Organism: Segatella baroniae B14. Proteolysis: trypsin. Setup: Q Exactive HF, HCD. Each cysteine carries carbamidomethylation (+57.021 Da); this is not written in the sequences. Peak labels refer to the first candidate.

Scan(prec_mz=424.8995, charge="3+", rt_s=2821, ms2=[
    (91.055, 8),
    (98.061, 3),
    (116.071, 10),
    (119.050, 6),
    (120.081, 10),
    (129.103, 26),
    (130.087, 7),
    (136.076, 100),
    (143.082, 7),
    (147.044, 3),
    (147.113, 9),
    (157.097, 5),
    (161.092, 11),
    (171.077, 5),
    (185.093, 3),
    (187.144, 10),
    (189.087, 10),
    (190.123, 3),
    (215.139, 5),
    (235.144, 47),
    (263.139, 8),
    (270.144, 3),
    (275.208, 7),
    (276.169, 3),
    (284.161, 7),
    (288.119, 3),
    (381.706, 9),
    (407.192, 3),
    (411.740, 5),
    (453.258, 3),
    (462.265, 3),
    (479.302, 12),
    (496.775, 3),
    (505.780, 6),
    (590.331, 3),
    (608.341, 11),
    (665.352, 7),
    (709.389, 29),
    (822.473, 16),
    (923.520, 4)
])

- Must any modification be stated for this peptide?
  None to report.

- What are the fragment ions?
  147.11 -> y1 +K, 275.21 -> y2 +K, 479.30 -> y4 +GF, 608.34 -> y5 +E, 709.39 -> y6 +T, 822.47 -> y7 +L, 411.74 -> y7++, 923.52 -> y8 +T, 462.27 -> y8++, 505.78 -> y9++ +S, 263.14 -> b2 +YV, 665.35 -> b6, 129.10 -> y1-H2O, 130.09 -> y1-NH3, 590.33 -> y5-H2O, 453.26 -> y8-H2O++, 496.78 -> y9-H2O++, 235.14 -> a2, 161.09 -> internal-ST-CO, 171.08 -> internal-ST-H2O, 187.14 -> internal-TL-CO, 189.09 -> internal-ST, 215.14 -> internal-TL, 276.17 -> internal-FK, 288.12 -> internal-TEG, 120.08 -> imm F, 136.08 -> imm Y

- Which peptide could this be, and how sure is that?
  YVSTLTEGFKK (prob. 99%)

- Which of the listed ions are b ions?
  b2 and b6.

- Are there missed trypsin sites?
  Count: 1. Location: after K10.

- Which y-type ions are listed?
  y1, y2, y4, y5, y6, y7, y8 and y9.